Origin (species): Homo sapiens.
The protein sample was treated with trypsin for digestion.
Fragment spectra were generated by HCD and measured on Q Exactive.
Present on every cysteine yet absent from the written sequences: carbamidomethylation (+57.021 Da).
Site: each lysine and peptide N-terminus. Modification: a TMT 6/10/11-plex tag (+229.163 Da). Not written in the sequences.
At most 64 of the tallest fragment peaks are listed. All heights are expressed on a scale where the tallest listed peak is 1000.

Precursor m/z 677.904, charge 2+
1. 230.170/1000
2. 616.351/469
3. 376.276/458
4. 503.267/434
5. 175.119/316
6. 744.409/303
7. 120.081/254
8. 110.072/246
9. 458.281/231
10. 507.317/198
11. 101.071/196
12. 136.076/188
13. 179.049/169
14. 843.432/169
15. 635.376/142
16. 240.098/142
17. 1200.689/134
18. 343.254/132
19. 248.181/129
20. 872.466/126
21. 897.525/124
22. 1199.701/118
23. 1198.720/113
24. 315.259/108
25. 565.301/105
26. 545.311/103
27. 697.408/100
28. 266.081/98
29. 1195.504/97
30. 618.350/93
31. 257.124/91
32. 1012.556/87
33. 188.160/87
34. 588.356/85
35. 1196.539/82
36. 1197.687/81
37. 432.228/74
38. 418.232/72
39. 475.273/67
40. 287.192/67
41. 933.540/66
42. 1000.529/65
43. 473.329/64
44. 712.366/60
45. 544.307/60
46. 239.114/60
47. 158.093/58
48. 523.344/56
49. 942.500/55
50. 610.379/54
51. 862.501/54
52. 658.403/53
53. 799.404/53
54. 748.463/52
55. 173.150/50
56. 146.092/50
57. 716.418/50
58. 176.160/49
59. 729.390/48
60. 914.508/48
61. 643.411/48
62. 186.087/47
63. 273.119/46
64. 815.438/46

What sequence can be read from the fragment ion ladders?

Neutral mass 1353.793 Da (precursor m/z 677.904, 2+).

y series, read from the C-terminus, beginning at water plus a proton (19.018):
y1 376.276: +357.258 = K(+229.16)
y2 523.344: +147.068 = F
y3 610.379: +87.035 = S
y4 697.408: +87.029 = S
y6 897.525: +200.117 = possibly L/I + S, or T + V
y7 1012.556: +115.031 = D
Remainder from the last y ion to MH+: 342.24 = L/I with the terminal +229.16

b series, N-terminal residue first, counted from a proton (1.007):
b1 343.254: +342.247 = L/I with the terminal +229.16
b2 458.281: +115.027 = D
b3 545.311: +87.030 = S
b4 658.403: +113.092 = L/I

This spectrum was matched to IDSLSSFK, which has a computed mass of 1353.791 Da. These steps cannot tell L from I.

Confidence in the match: high
Peak identities: 230.170 -> whole tag, 376.276 -> y1, 120.081 -> immonium F, 458.281 -> b2, 343.254 -> b1, 897.525 -> y6, 315.259 -> a1, 545.311 -> b3, 697.408 -> y4, 1012.556 -> y7, 523.344 -> y2, 610.379 -> y3, 658.403 -> b4
Probable second peptide in the scan: DSAIQQQVANLQMK, charge 3, m/z 678.05; its peaks: 432.228 -> b2, 503.267 -> b3, 507.317 -> y2, 616.351 -> b4, 635.376 -> y3, 744.409 -> b5, 748.463 -> y4, 862.501 -> y5, 872.466 -> b6, 933.540 -> y6, 1000.529 -> b7